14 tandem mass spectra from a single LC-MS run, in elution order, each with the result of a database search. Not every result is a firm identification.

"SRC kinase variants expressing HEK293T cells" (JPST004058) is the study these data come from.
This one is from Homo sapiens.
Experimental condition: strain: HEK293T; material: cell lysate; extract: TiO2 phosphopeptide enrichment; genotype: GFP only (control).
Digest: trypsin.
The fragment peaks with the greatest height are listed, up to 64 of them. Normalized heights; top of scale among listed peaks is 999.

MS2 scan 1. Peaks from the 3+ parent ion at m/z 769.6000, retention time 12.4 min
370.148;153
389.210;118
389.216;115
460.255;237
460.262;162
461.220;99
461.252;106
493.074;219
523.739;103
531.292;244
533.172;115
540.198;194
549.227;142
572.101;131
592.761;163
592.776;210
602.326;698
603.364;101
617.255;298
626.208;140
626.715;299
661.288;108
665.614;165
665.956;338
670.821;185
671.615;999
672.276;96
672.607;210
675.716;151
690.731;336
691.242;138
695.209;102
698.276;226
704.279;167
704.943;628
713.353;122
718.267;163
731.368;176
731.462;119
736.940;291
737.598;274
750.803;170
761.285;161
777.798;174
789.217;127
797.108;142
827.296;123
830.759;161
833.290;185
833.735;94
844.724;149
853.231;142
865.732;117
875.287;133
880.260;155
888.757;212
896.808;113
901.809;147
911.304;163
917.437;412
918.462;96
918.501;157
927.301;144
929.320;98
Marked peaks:
  389.216 y5
  460.255 y6
  523.739 y12^2
  531.292 y7
  602.326 y8
  617.255 b5
  690.731 y14^2
  713.353 y9-H2O
  731.368 y9
  736.940 precursor-H3PO4^3
  844.724 b13-NH3^2
  853.231 b13^2
  875.287 b15-H3PO4^2
  888.757 b14^2
  917.437 y11
  927.301 b7
Best match: SDREET(ph)ES(ph)S(ph)EGEEAAAGGGAK
Probability: 0.65
Competing matches: S(ph)DREETES(ph)S(ph)EGEEAAAGGGAK, probability 0.15; S(ph)DREET(ph)ES(ph)SEGEEAAAGGGAK, probability 0.05

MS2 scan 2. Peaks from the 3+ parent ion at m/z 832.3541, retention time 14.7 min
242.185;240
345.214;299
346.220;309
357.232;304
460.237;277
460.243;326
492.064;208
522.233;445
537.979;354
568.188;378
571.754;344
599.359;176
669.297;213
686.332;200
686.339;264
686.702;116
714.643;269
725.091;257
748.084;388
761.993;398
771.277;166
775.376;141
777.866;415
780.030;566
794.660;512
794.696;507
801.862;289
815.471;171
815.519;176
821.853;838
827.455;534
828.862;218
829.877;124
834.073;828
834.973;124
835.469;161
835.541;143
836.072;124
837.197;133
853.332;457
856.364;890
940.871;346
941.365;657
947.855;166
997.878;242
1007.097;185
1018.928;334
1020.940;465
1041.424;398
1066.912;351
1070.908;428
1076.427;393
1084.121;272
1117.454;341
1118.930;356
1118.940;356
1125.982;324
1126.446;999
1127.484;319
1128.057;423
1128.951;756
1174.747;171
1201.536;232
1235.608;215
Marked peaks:
  242.185 b2
  345.214 y3
  460.243 y4
  669.297 y6-NH3
  686.339 y6
  794.660 y22^3
  821.853 b16^2
  853.332 y7
  856.364 b17-H3PO4^2
  940.871 y17^2
  941.365 y17^2 iso1
  997.878 y18^2
  1020.940 y20-H3PO4^2
  1041.424 y19^2
  1066.912 b20-H2O^2
  1117.454 b21-H2O^2
  1118.930 y21-NH3^2
  1125.982 b22-H3PO4^2
  1126.446 b21^2
Best match: IKN(deam)GSNPETTTSGGC(cam)HS(ph)PEDTPK
Probability: 0.80
Competing matches: IKNGSNPETTTSGGC(cam)HS(ph)PEDTPK picked at isotope +1, probability 0.05

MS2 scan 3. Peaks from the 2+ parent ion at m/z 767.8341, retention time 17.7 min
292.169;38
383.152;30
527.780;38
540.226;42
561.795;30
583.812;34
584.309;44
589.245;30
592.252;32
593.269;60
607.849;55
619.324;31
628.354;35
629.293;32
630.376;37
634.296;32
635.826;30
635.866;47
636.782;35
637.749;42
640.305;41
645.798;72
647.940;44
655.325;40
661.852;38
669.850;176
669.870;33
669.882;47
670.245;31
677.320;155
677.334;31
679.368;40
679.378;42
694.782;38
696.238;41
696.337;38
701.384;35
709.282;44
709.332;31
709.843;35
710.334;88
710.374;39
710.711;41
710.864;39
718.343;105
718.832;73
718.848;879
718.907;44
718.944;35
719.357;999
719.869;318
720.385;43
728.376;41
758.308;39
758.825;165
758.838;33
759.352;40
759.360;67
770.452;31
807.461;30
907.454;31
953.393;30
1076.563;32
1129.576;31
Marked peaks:
  589.245 b9-H3PO4^2
  645.798 b10-H3PO4^2
  677.320 y10^2
  694.782 b10^2
  718.848 precursor-H3PO4^2
  758.825 precursor-H2O^2
Best match: T(ph)PRT(ph)PRT(ph)PQLK
Probability: 0.55

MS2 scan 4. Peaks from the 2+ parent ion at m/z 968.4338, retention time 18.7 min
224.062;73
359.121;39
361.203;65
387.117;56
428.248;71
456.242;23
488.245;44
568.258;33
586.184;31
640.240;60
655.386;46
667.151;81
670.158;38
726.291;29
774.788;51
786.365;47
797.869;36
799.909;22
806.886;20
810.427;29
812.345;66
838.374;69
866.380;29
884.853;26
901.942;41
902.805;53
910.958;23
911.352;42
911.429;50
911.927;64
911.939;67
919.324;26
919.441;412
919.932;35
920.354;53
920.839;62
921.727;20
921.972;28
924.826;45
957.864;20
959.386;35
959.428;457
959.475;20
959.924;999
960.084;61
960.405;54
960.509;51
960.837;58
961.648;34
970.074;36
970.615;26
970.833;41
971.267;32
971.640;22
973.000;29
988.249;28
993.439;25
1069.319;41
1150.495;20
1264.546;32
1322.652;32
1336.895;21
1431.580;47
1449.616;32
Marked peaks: none made
Best match: not identified

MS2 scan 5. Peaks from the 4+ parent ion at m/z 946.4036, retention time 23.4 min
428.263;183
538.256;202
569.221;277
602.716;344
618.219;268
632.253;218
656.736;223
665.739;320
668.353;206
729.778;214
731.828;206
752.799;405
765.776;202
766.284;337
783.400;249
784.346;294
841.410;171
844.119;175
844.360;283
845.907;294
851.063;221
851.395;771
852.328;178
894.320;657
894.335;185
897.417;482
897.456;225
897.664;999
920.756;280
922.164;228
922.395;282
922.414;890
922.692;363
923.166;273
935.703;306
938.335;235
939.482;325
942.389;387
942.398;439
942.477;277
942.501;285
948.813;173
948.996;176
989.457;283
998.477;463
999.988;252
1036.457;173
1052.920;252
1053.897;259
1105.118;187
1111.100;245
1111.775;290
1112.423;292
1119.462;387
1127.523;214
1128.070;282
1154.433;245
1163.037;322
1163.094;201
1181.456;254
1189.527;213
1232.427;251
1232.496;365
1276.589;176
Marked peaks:
  428.263 y4
  538.256 b4
  783.400 y16^2
  851.063 y25^3
  897.456 y18^2
  989.457 y20-H2O^2
  998.477 y20^2
  1127.523 y22^2
  1163.037 y23^2
  1232.427 b10
Best match: YVFQS(ph)DEGPEPEAEESDLDSGSVHSASGRPDGPVR
Probability: 0.55

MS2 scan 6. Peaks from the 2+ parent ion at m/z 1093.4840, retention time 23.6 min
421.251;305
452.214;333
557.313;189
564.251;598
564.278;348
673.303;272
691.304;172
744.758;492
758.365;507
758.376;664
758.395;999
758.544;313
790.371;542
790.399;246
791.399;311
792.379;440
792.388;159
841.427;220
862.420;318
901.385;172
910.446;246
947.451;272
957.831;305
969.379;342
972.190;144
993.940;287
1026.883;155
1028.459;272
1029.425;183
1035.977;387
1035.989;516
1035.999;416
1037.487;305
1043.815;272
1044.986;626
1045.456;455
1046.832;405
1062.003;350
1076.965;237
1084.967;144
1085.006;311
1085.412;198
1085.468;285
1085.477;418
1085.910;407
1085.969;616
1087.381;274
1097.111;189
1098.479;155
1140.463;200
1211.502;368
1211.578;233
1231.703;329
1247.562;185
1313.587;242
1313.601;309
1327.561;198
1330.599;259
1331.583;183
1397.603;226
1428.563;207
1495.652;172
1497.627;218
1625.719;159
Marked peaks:
  564.278 y4
  691.304 b7
  758.376 y6
  790.371 b8
  1084.967 precursor-NH3^2
  1085.468 precursor-NH3^2 iso1
  1085.969 precursor-NH3^2 iso2
  1140.463 y9
  1211.502 y10
  1247.562 b13
  1330.599 b14-H3PO4
  1428.563 b14
  1495.652 y13
Best match: LSM(ox)SQGAVANANST(ph)PPPYER
Probability: 0.80
Competing matches: LSM(ox)SQGAVANANS(ph)TPPPYER, probability 0.05

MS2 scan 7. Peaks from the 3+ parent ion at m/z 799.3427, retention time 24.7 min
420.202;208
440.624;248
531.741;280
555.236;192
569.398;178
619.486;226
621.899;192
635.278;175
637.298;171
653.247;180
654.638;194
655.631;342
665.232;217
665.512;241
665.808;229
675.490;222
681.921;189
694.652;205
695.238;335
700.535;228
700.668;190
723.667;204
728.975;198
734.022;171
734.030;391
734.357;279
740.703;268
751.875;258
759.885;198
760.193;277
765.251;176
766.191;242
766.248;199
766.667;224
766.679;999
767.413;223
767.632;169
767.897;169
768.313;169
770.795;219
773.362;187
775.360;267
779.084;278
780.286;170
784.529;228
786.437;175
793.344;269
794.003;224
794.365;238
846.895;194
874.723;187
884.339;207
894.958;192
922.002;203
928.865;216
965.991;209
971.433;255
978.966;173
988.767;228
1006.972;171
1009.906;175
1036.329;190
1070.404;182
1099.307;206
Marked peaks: none made
Best match: unassigned

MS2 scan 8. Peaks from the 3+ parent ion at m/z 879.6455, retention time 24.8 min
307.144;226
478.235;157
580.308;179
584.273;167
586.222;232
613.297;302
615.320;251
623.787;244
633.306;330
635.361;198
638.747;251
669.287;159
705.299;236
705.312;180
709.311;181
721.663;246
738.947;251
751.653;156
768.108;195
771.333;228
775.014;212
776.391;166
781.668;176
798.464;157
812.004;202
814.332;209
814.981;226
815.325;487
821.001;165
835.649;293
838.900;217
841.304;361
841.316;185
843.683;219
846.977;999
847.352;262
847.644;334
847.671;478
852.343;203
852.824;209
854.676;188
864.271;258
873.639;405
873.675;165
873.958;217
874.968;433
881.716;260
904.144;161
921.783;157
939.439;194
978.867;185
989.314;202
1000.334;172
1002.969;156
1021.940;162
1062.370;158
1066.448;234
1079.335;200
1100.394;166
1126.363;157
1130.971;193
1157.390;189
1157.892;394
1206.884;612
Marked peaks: none made
Best match: no reliable match

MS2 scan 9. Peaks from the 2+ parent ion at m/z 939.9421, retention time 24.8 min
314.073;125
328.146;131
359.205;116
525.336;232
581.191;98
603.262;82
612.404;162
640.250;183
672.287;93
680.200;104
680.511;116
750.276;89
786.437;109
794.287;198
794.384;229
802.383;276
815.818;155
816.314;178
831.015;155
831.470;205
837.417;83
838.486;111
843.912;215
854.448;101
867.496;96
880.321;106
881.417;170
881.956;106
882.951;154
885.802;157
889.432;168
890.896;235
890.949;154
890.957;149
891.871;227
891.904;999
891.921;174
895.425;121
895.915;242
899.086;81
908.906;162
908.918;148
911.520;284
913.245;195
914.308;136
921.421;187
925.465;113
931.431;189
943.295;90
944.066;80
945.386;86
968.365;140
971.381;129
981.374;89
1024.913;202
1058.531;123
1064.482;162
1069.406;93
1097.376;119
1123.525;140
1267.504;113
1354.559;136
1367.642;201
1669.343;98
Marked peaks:
  525.336 b5
  603.262 y6
  672.287 y7-H3PO4
  802.383 b15^2
  890.949 precursor-H3PO4^2
  895.425 b17^2
  911.520 b9
  931.431 precursor-NH3^2
  968.365 y9
  1069.406 y10
  1267.504 y12
  1354.559 y13
Best match: KPVTVSPTTPTS(ph)PTEGEA
Probability: 0.80
Competing matches: KPVTVSPTTPT(ph)SPTEGEA, probability 0.05

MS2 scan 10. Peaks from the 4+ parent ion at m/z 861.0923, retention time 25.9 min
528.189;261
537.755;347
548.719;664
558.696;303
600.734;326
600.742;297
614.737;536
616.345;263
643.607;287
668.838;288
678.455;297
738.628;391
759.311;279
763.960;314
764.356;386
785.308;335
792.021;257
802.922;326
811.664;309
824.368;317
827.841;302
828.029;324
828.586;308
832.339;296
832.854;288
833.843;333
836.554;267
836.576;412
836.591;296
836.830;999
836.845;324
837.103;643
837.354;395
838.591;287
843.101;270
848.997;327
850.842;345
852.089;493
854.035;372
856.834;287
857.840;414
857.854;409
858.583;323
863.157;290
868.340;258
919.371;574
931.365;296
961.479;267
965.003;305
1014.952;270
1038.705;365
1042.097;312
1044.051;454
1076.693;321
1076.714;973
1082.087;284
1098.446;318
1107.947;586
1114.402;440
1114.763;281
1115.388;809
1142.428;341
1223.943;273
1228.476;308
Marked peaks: none made
Best match: unknown

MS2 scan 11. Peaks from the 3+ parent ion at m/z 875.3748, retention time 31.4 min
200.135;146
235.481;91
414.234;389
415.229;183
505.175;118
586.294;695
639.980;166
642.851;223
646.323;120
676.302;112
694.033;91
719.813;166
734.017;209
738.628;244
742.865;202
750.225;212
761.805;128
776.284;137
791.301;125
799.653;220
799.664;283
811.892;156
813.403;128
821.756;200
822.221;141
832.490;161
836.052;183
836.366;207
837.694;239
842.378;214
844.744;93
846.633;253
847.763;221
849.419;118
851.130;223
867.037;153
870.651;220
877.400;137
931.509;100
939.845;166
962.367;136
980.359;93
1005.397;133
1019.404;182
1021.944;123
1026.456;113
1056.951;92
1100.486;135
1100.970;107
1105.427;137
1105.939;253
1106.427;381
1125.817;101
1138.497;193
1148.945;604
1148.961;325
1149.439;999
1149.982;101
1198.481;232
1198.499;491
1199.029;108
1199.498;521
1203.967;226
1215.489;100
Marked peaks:
  414.234 b4
  586.294 y6
  842.378 precursor-H3PO4^3
  939.845 y15^2
  1019.404 b16^2
  1105.427 y18^2
  1148.945 y19^2
  1149.439 y19^2 iso1
  1198.481 y20^2
Best match: NLVSPAYC(cam)T(ph)QES(ph)REEIPGGEAR picked at isotope +1
Probability: 0.20
Competing matches: NLVSPAY(ph)C(cam)TQES(ph)REEIPGGEAR picked at isotope +1, probability 0.10

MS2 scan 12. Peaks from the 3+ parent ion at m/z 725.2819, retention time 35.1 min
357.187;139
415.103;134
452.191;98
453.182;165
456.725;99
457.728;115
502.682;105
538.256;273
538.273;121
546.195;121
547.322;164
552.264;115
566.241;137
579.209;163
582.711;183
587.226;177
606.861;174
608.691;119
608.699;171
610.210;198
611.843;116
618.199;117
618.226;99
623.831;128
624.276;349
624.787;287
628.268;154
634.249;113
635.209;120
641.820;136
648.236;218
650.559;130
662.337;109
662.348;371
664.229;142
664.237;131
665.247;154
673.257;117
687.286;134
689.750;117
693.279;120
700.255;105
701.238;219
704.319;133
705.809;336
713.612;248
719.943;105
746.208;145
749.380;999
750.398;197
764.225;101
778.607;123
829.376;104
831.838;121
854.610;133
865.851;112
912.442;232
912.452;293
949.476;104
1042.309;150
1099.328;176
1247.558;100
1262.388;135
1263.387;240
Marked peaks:
  456.725 y8^2
  538.256 y9^2
  547.322 y5
  579.209 b4-H3PO4
  582.711 b9-H3PO4^2
  624.276 y11^2
  662.348 y6
  664.237 b10-H3PO4^2
  705.809 y12^2
  746.208 b5-H2O
  749.380 y7
  764.225 b5
  912.442 y8
  1042.309 b7
  1099.328 b8
  1247.558 y11
  1262.388 b9
Best match: S(ph)RS(ph)WSYN(deam)GYYSDLSTAR
Probability: 0.90
Modifications: phosphorylation on S1, phosphorylation on S3 and deamidation on N7

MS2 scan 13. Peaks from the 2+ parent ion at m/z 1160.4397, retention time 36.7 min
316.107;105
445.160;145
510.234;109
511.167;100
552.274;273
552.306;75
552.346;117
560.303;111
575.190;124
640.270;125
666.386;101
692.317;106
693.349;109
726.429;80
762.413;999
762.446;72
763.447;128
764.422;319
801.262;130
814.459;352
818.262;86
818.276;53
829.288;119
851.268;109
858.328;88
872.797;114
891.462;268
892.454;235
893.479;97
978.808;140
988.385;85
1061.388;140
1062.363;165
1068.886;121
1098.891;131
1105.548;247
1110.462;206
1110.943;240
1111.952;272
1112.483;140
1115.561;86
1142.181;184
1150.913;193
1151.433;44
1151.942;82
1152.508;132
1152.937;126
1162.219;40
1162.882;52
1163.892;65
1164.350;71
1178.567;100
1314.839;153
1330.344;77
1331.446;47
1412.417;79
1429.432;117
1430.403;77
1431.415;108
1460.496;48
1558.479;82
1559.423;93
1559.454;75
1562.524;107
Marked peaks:
  445.160 b4
  552.274 y4
  762.413 y6
  818.262 b7
  891.462 y7
  1105.548 y9
  1151.433 precursor-H2O^2
  1151.942 precursor-NH3^2
  1330.344 b11
  1331.446 b12-H3PO4
  1429.432 b12
  1460.496 b13-H3PO4
  1558.479 b13
Best match: ADEEEEDS(ph)DDDVEPITEFR
Probability: 0.90
Modifications: phosphorylation on S8

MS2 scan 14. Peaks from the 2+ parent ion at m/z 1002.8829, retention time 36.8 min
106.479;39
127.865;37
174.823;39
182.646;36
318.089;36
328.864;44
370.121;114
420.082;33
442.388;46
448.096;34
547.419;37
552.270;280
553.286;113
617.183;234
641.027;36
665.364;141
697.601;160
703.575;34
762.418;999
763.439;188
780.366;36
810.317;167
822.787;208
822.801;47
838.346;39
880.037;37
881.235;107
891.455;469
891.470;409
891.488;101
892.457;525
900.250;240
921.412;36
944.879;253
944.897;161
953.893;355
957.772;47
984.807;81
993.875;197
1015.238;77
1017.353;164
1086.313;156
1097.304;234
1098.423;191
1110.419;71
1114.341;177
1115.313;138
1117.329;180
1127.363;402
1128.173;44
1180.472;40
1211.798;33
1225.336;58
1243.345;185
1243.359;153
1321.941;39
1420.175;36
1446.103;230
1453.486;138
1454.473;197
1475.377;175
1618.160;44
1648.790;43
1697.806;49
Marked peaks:
  370.121 b3-H2O
  552.270 y4
  553.286 y9^2
  665.364 y5
  762.418 y6
  891.455 y7
  892.457 y7 iso1
  953.893 precursor-H3PO4^2
  993.875 precursor-H2O^2
  1015.238 b8
  1225.336 b10-H2O
  1243.345 b10
  1453.486 b12
Best match: EEEDS(ph)DDDVEPITEFR
Probability: 0.35